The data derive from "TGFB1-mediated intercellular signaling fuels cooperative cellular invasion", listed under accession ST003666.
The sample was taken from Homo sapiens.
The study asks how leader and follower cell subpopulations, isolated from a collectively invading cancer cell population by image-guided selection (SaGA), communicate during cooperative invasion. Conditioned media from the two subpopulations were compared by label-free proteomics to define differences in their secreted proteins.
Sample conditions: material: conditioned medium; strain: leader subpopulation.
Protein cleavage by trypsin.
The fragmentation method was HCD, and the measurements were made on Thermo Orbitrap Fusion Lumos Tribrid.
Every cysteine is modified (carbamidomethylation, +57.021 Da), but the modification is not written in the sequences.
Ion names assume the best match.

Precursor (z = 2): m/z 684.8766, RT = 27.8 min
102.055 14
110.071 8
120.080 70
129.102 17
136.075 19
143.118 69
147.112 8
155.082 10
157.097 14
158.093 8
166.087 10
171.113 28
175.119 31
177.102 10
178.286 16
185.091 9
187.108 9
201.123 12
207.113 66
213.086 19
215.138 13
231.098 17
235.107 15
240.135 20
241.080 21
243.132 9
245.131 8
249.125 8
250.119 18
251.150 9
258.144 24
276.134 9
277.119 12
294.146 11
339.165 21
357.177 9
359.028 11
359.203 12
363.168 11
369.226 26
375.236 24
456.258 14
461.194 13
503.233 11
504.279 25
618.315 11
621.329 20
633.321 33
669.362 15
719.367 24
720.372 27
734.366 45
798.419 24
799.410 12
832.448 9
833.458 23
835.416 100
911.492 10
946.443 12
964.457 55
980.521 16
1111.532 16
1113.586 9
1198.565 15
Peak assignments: 175.119: y1, 369.226: y3, 798.419: y7, 129.102: a2, 669.362: y6, 157.097: b2, 456.258: y4, 102.055: imm E, 911.492: y8, 1113.586: y10, 158.093: y1-NH3
Possible sequences:
  GVVTTLENVSPPR (prob. 90%)
Modified residues: none; Error: -1.6 ppm; Matched intensity: 14%; Organism: Homo sapiens; Cleavage: one end was not made by the enzyme